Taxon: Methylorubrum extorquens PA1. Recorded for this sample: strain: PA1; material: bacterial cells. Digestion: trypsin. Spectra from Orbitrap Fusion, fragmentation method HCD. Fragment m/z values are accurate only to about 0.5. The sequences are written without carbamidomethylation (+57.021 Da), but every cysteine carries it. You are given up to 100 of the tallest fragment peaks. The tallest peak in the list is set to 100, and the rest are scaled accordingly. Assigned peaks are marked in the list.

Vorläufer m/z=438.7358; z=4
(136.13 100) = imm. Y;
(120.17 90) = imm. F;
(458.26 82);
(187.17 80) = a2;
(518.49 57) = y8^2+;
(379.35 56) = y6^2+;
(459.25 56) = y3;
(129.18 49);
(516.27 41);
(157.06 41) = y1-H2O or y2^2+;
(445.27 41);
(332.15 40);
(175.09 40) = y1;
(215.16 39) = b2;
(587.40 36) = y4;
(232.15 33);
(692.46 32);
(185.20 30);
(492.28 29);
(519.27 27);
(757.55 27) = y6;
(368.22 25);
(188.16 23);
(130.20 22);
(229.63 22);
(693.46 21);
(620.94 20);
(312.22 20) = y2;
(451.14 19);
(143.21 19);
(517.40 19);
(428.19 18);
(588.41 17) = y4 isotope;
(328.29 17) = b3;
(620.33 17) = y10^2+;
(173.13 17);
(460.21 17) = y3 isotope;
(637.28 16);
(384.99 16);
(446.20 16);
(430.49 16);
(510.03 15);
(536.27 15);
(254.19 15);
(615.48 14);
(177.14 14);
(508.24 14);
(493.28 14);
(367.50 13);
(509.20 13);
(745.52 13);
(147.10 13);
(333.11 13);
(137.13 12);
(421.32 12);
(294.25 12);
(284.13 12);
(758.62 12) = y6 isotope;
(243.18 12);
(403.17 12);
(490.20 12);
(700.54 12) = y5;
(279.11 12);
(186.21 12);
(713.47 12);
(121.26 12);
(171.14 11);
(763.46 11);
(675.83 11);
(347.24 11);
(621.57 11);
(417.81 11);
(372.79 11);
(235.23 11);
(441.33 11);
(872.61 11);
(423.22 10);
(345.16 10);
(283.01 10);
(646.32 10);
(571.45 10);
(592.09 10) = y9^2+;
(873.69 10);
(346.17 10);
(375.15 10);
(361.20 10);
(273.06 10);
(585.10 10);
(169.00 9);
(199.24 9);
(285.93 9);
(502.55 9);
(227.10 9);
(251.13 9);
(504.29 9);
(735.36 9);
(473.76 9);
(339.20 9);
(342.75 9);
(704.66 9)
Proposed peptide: TLIGQGFYDGLKFHR (confidence 0.99)
PTMs: none | Elemental formula: C82H122N22O21 | Error: -0.8 ppm | Intensity explained: 36% | Backbone bonds with an ion: 11 of 14 | Precursor neutral mass: 1750.914 Da | Order not shown by the fragments: T1-L2, G4-Q5, Y8-D9